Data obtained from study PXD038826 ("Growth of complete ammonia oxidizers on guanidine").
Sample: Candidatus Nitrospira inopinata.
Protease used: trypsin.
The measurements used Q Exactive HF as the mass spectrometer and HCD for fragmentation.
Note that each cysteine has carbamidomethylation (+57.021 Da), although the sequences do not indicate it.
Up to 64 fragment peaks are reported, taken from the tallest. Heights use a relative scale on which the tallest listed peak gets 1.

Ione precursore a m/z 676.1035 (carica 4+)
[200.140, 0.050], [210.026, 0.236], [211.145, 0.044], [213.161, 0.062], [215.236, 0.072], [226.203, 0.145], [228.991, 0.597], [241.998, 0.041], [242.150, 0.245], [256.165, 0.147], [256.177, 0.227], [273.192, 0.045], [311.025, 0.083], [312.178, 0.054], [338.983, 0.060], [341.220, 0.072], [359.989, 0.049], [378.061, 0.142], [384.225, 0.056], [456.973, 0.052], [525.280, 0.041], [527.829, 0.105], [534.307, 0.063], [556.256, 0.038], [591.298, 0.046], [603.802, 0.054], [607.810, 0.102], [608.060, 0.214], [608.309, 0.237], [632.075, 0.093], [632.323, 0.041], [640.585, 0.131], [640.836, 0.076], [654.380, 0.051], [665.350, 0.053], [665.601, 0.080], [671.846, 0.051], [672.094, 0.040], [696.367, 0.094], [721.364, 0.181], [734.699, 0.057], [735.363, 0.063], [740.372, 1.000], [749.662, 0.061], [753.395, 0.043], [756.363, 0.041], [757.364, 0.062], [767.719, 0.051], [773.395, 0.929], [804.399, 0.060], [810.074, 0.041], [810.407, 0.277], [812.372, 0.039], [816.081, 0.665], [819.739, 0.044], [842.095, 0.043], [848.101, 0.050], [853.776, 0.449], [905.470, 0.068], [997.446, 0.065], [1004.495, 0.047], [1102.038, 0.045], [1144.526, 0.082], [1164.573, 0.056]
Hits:
  (carb)-VLQVGHSERFNPIMQTMRPYVR 0.55
  another sequence or form 0.45
Precursor neutral mass: 2700.385 Da
Peak annotations:
internal PI 211.15
internal LQ 242.15
b2 256.17
y2-H2O 256.18
internal LQV 341.22
b3 384.23
b9++ 525.28
y4 534.31
y9++ 591.30
y21++++ 640.59
y21++++ iso1 640.84
parent-NH3++++ 671.85
parent-NH3++++ iso1 672.09
y11++ 696.37
y17+++ 721.36
y18+++ 740.37
y12++ 753.40
y19+++ 773.40
b20+++ 810.07
y20+++ 816.08
y21+++ 853.78
y7-NH3 905.47
y16-NH3++ 1004.50
y9-NH3 1164.57